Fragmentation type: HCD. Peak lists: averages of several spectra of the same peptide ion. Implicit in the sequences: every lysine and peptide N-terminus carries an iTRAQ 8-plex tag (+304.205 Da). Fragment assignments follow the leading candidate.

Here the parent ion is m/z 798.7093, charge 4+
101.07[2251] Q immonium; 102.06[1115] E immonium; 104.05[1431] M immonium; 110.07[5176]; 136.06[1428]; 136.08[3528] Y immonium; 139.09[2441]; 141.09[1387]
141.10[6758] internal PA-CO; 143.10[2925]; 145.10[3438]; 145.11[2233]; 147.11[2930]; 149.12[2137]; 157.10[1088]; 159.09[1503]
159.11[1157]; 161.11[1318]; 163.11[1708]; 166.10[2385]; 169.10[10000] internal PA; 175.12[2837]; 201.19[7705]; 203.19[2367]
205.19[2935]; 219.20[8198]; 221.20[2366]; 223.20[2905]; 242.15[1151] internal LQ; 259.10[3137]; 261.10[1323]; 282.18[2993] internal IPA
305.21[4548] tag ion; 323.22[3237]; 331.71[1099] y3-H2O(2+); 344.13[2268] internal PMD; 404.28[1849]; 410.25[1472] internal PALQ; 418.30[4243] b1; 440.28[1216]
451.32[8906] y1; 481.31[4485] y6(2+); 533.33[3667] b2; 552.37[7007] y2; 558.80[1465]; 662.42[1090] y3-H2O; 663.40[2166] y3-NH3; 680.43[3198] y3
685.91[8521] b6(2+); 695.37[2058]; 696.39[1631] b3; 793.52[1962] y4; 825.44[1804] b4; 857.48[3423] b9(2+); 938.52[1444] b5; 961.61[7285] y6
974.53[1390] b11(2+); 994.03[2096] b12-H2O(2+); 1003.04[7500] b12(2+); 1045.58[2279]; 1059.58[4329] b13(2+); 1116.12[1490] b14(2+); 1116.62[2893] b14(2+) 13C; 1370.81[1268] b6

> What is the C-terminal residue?
Lysine, K.

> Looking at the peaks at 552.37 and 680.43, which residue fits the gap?
Here the gap is 128.06, a match for glutamine (Q) with its residue mass of 128.06.

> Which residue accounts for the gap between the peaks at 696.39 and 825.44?
The two peaks differ by 129.05; this matches glutamate (E), residue mass 129.04.

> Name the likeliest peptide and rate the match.
LDYELKPMDFSGIIPALQTK
Certainty: secure